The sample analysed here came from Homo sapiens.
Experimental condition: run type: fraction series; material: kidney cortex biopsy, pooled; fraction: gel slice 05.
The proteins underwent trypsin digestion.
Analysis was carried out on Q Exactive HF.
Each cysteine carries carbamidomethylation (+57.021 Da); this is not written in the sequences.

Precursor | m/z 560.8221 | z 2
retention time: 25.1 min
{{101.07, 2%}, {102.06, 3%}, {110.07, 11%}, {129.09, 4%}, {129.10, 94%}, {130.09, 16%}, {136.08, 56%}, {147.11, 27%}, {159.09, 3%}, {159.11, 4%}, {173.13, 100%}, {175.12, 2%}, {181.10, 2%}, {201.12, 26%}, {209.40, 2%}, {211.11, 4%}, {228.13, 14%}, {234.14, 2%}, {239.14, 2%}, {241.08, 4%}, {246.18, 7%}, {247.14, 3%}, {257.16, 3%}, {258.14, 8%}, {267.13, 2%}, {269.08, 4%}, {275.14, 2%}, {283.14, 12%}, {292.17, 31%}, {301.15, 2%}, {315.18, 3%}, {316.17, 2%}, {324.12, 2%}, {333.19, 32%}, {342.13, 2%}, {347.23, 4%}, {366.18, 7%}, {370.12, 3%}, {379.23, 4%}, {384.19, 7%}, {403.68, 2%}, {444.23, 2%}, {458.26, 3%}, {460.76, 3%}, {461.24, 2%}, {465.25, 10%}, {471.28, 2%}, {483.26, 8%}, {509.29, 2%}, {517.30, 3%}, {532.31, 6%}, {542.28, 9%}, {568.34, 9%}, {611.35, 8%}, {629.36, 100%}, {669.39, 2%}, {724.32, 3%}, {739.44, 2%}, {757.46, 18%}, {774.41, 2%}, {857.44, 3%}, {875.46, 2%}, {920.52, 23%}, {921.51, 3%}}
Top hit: SIYKPGQTVK
How sure: confident
Competing matches: -
Mods: none | Molecular formula: C51H85N13O15 | Calculated mass: 1119.6288 Da | Matched intensity: 77% | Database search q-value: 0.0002 | From protein: Alpha-2-macroglobulin (A2M, P01023) | Taxon: Homo sapiens | Measured neutral mass: 1119.630 Da | Order taken from the database: G6-Q7
Marked peaks: 101.07 imm Q, 129.10 y1-H2O+, 130.09 y1-NH3+, 136.08 imm Y, 147.11 y1+, 173.13 a2+, 201.12 b2+, 246.18 y2+, 258.14 y5-NH3++, 283.14 internal-PGQ, 292.17 internal-YK, 315.18 y6++, 347.23 y3+, 379.23 y7++, 384.19 internal-PGQT, 458.26 y4-NH3+, 460.76 y8++, 483.26 internal-PGQTV, 517.30 y9++, 532.31 y5+, 611.35 y6-H2O+, 629.36 y6+, 757.46 y7+, 774.41 b7+, 857.44 b8-H2O+, 875.46 b8+, 920.52 y8+